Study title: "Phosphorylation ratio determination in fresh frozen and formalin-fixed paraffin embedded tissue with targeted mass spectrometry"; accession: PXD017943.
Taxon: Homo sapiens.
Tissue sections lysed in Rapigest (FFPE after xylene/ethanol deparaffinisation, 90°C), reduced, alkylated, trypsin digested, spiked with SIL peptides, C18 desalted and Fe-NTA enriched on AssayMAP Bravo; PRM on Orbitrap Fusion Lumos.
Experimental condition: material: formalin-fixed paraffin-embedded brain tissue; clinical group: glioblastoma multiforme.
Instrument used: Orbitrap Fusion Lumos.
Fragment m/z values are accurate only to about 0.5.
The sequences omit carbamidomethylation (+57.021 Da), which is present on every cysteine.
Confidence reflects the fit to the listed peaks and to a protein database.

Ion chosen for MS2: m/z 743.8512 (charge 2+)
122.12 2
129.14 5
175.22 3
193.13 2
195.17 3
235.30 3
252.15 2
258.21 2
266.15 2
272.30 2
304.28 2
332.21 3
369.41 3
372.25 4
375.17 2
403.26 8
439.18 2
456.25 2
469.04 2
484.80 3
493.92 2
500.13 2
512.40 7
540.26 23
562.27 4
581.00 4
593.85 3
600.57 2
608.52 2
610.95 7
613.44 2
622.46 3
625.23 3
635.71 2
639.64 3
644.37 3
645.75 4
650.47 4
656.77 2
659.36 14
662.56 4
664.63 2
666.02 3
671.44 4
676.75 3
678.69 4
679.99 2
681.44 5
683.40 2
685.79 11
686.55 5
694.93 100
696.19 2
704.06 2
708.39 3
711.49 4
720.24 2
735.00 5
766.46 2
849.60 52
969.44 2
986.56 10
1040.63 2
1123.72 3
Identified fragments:
175.22 → y1 +R
272.30 → y2 +P
681.44 → y6
849.60 → y8 +PA
986.56 → y9 +H
1123.72 → y10 +H
610.95 → y11++ +P
969.44 → y9-NH3
266.15 → b3-H3PO4
403.26 → b4-H3PO4
540.26 → b5-H3PO4
708.39 → b7-H3PO4
685.79 → y12-H2O++ or y12-NH3++
694.93 → prec-H3PO4++
Interpretation: VS(+79.97)PHHPAPTPNPR
Confidence: 0.99
Close rivals: none
Chemical formula: C62H96N21O20P
Error: +0.0 ppm
Share of listed intensity explained: 60%
Bonds covered: 7 of 12
Species: Homo sapiens
Stretches of unproven order: V1-S2, P6-A7, P8-N11